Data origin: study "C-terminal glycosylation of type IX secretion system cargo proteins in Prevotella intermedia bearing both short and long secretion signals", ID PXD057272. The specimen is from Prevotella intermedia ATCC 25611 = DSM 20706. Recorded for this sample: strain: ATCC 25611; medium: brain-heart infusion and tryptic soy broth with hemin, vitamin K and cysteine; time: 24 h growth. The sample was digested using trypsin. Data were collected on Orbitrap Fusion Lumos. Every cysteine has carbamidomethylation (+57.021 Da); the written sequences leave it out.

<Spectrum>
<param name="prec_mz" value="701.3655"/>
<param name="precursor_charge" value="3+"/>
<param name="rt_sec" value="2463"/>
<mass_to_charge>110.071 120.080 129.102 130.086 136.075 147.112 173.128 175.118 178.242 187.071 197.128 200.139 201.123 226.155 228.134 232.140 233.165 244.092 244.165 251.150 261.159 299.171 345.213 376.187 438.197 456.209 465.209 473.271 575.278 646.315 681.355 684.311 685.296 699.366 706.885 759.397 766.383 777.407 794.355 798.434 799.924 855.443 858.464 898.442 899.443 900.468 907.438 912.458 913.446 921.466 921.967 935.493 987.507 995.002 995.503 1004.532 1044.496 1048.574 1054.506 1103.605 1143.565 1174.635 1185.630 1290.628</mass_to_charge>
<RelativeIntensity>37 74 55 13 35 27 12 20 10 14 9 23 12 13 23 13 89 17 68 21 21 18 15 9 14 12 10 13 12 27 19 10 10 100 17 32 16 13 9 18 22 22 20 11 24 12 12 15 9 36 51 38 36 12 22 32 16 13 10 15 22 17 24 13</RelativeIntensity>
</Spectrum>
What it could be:
1. IFDQWNIHIHVPEGATPK - 0.99
PTMs: none | Formula: C98H144N26O26 | Mass error: +0.1 ppm | Matched intensity: 66% | Backbone bonds with an ion: 14 of 17 | Source protein: Lon protease (lon, A0A2M8TTH5) | Precursor neutral mass: 2101.075 Da | Residues whose order the peaks leave open: N6-I7, P12-E13, G14-A15
Fragment matches:
immonium H	110.071
immonium F	120.080
y(1)-H2O	129.102
y(1)-NH3	130.086
y(1)	147.112
internal-EG	187.071
internal-VP	197.128
y(2)-H2O	226.155
y(5)-H2O^2	228.134
a(2)	233.165
internal-DQ	244.092
y(2)	244.165
internal-IH	251.150
b(2)	261.159
y(3)	345.213
b(3)	376.187
internal-PEGAT	456.209
y(5)	473.271
y(7)-H2O	681.355
y(7)	699.366
y(13)^2	706.885
y(8)	798.434
y(14)^2	799.924
y(15)-NH3^2	855.443
b(7)-H2O	899.443
y(16)-H2O^2	912.458
y(16)^2	921.466
y(16)^2 isotope	921.967
y(9)	935.493
y(17)^2	995.002
y(17)^2 isotope	995.503
y(10)	1048.574
b(8)	1054.506
y(11)	1185.630